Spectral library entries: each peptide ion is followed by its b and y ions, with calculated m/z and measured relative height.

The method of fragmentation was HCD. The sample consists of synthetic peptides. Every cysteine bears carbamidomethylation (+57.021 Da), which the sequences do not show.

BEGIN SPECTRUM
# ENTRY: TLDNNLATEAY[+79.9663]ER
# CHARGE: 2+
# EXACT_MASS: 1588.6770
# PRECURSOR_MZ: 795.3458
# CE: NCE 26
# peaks
175.119 (60)(y1)  215.139 (170)(b2)  304.162 (30)(y2)  330.166 (80)(b3)  444.209 (20)(b4)
547.191 (130)(y3)  558.252 (100)(b5)  618.228 (220)(y4)  671.336 (170)(b6)  688.280 (60)(y11^2)
742.373 (30)(b7)  744.822 (50)(y12^2)  747.271 (100)(y5)  848.319 (639)(y6)  919.356 (999)(y7)
1032.440 (290)(y8)  1146.483 (120)(y9)  1260.526 (90)(y10)  1375.553 (220)(y11)
END SPECTRUM

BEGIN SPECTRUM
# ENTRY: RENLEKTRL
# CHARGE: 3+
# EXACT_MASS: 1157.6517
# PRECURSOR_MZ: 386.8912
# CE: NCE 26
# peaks
259.176 (121)(y4^2)  286.151 (91)(b2)  288.203 (30)(y2)  323.698 (30)(y5^2)  380.240 (61)(y6^2)
389.251 (636)(y3)  400.194 (999)(b3)  437.261 (30)(y7^2)  513.278 (787)(b4)  514.286 (182)(b8^2)
517.346 (969)(y4)  642.321 (333)(b5)  646.388 (394)(y5)
END SPECTRUM

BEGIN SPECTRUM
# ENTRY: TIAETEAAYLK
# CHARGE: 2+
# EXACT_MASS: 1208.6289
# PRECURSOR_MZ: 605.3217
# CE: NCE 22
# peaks
147.113 (40)(y1)  215.139 (899)(b2)  260.197 (40)(y2)  286.176 (160)(b3)  415.219 (80)(b4)
423.260 (40)(y3)  494.297 (30)(y4)  498.256 (70)(y9^2)  516.266 (20)(b5)  554.798 (30)(y10^2)
565.334 (50)(y5)  694.377 (60)(y6)  795.425 (160)(y7)  924.467 (160)(y8)  995.504 (999)(y9)
END SPECTRUM

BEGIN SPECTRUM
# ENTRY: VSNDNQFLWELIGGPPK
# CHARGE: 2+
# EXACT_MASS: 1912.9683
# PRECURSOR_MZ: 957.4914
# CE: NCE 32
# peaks
147.113 (30)(y1)  187.108 (80)(b2)  244.166 (150)(y2)  301.151 (30)(b3)  341.218 (759)(y3)
398.240 (360)(y4)  416.178 (110)(b4)  455.261 (999)(y5)  530.221 (130)(b5)  568.345 (340)(y6)
658.279 (100)(b6)  681.429 (290)(y7)  805.348 (40)(b7)  810.472 (390)(y8)  918.432 (30)(b8)
996.551 (649)(y9)  1104.511 (10)(b9)  1109.635 (460)(y10)  1233.553 (20)(b10)  1256.704 (360)(y11)
1346.638 (10)(b11)  1384.762 (70)(y12)  1498.805 (50)(y13)  1613.832 (30)(y14)
END SPECTRUM

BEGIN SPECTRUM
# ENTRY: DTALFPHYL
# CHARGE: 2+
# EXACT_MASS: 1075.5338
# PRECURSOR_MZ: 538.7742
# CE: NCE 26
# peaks
132.102 (80)(y1)  217.082 (370)(b2)  288.119 (549)(b3)  295.165 (70)(y2)  338.676 (50)(y5^2)
395.218 (40)(y6^2)  401.203 (230)(b4)  432.224 (559)(y3)  481.261 (20)(y8^2)  529.277 (999)(y4)
548.271 (60)(b5)  676.345 (879)(y5)  789.429 (519)(y6)  860.466 (679)(y7)
END SPECTRUM

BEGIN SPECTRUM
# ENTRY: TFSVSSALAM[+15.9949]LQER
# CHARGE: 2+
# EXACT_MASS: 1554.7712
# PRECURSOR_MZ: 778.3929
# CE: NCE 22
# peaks
175.119 (80)(y1)  249.123 (280)(b2)  304.162 (230)(y2)  336.155 (190)(b3)  432.220 (270)(y3)
435.224 (120)(b4)  517.769 (10)(y9^2)  522.256 (100)(b5)  545.304 (270)(y4)  561.285 (50)(y10^2)
609.288 (30)(b6)  610.819 (60)(y11^2)  654.335 (310)(y12^2)  680.325 (110)(b7)  692.340 (450)(y5)
727.869 (30)(y13^2)  763.377 (969)(y6)  793.409 (120)(b8)  864.446 (90)(b9)  876.461 (729)(y7)
947.498 (370)(y8)  1011.482 (80)(b10)  1034.530 (500)(y9)  1121.562 (999)(y10)  1124.566 (80)(b11)
1220.630 (140)(y11)  1252.624 (100)(b12)  1307.662 (330)(y12)  1381.667 (60)(b13)
END SPECTRUM

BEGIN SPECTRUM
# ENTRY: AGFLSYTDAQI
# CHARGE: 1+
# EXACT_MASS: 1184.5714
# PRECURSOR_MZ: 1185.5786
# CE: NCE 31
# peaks
260.160 (210)(y2)  276.134 (999)(b3)  389.218 (380)(b4)  476.250 (410)(b5)  639.314 (160)(b6)
740.361 (160)(b7)  855.388 (220)(b8)  926.425 (290)(b9)
END SPECTRUM

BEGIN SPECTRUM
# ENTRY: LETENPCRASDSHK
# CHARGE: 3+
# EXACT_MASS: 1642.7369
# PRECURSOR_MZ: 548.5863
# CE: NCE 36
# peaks
147.113 (240)(y1)  243.134 (579)(b2)  284.172 (180)(y2)  344.182 (40)(b3)  371.204 (440)(y3)
480.719 (20)(y8^2)  486.231 (20)(y4)  529.246 (400)(y9^2)  573.263 (40)(y5)  586.267 (390)(y10^2)
587.267 (70)(b5)  637.278 (200)(b11^2)  644.300 (50)(y6)  650.789 (220)(y11^2)  701.312 (999)(y12^2)
765.834 (420)(y13^2)  800.401 (20)(y7)  960.432 (40)(y8)  1057.484 (220)(y9)  1171.527 (50)(y10)
1273.548 (60)(b11)  1300.570 (20)(y11)
END SPECTRUM